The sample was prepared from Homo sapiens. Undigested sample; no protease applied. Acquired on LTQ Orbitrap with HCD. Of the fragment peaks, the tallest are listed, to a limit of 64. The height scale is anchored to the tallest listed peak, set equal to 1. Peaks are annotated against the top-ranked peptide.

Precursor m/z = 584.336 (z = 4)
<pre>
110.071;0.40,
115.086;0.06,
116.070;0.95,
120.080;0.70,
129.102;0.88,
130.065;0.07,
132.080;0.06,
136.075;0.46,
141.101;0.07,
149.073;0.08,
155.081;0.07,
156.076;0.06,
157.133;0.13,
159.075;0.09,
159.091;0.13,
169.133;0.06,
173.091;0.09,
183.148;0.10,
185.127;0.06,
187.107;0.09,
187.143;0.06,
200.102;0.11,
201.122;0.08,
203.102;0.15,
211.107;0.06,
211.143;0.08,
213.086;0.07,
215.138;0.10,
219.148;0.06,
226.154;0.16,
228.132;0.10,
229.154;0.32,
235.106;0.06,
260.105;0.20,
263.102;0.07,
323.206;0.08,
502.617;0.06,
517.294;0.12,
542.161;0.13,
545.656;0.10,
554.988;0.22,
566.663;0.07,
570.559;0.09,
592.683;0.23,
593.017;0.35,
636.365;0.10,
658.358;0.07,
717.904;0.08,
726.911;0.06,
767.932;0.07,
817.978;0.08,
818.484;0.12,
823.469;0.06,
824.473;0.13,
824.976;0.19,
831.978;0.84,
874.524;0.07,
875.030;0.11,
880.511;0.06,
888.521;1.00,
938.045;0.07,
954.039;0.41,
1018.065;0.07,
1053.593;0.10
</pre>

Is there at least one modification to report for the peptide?
No, there is none to report.

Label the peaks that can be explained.
116.070 -> y1 +P, 229.154 -> y2 +L, 226.154 -> b2 +KP, 323.206 -> b3 +P, 726.911 -> b13^2, 517.294 -> b14^3 +P, 831.978 -> b15^2 +L, 554.988 -> b15^3, 888.521 -> b16^2 +L, 592.683 -> b16^3, 954.039 -> b17^2 +M, 636.365 -> b17^3, 1018.065 -> b18^2 +Q, 1053.593 -> b19^2 +A, 211.143 -> y2-H2O, 717.904 -> b13-H2O^2, 823.469 -> b15-NH3^2, 155.081 -> internal-AT-H2O, 157.133 -> internal-AL-CO, 173.091 -> internal-AT, 185.127 -> internal-AL, 187.107 -> internal-VS, 200.102 -> internal-QA, 260.105 -> internal-MQ, 593.017 -> b16^3 M+1

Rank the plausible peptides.
- KPPKPVSKMRMATPLLMQALP [confident]

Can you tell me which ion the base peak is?
The ion observed at m/z 888.521 is b16^2. It represents the first 16 residues (KPPKPVSKMRMATPLL), charge 2+.

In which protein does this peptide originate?
HLA class II histocompatibility antigen gamma chain (CD74, P04233), residues 99 to 119.

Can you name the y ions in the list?
y1 and y2.

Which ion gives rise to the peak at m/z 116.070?
Peak at m/z 116.070, assigned y1: the last residue (P), charge 1+.